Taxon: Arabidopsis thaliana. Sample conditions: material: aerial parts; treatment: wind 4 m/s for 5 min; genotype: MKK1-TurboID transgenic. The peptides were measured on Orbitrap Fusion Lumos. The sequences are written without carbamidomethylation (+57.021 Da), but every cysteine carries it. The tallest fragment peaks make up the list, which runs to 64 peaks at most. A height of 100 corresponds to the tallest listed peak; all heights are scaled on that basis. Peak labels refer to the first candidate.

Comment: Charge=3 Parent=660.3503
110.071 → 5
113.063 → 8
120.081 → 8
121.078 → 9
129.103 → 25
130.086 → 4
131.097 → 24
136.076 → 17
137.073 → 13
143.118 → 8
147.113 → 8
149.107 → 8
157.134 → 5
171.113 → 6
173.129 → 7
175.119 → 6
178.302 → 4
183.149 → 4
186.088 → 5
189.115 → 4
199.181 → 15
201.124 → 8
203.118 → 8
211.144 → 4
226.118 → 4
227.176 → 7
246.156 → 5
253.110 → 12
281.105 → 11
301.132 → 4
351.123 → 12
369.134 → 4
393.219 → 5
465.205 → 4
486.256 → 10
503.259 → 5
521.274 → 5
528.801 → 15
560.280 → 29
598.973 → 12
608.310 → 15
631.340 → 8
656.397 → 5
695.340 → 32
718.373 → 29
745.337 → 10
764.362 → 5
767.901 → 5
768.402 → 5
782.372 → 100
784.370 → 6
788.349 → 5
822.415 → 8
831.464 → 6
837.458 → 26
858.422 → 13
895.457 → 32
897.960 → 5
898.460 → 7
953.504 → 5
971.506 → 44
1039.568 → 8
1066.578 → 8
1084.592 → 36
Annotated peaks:
- 782.372: y(7)
- 971.506: b(9)
- 1084.592: b(10)
- 695.340: y(6)
- 895.457: y(8)
- 718.373: y(7)-CH4SO
- 129.103: y(1)-H2O
- 199.181: a(2)
- 608.310: y(5)
- 486.256: b(9)++
- 147.113: y(1)
- 631.340: y(6)-CH4SO
- 201.124: internal IS
- 143.118: internal GL-CO
- 1066.578: b(10)-H2O
- 227.176: b(2)
- 173.129: internal IS-CO
- 831.464: y(8)-CH4SO
- 171.113: internal GL
- 393.219: y(3)
- 656.397: b(6)
- 521.274: y(4)
- 953.504: b(9)-H2O
- 764.362: y(7)-H2O
- 503.259: y(4)-H2O
- 130.086: y(1)-NH3
Likeliest peptide: LLKETAEEGLISSSQM[+15.9949]VK
Estimated confidence: 99%
Mods: oxidation on M16
Theoretical neutral mass: 1978.0293 Da
Mass error: -0.1 ppm
Protein: MA3 DOMAIN-CONTAINING TRANSLATION REGULATORY FACTOR 1 (MRF1, Q94BR1)
Taxon: Arabidopsis thaliana
Residues the ladder does not order: K3-A6, E7-G9, M16-V17